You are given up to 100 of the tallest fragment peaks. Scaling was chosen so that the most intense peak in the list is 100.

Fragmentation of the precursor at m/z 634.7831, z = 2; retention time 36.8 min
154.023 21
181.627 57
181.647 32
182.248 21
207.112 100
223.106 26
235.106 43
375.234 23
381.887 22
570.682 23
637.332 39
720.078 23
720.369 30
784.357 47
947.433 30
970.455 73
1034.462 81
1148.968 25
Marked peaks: 207.112 a2, 235.106 b2, 375.234 y3, 637.332 y5, 720.369 y6-CH4SO, 784.357 y6, 947.433 y7, 970.455 y8-CH4SO, 1034.462 y8
Peptide candidates:
#1 AYSYM(+15.99)FDSLR (99%)
Mods: oxidation on M5
Matched intensity: 65%
Backbone bonds with an ion: 5 of 9
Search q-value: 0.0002
Measured neutral mass: 1267.552 Da
Specificity: one end was not made by the enzyme
Residues the ladder does not order: A1-Y2, F6-D7, S8-R10

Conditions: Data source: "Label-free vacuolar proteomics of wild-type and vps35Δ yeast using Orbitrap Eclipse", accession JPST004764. The sample derives from Saccharomyces cerevisiae. The sample: strain: BY4741; material: isolated vacuoles; genotype: wild type; time: stationary phase. Enzymatic digestion was performed using trypsin. For these measurements the instrument was Orbitrap Eclipse and fragmentation was done by HCD.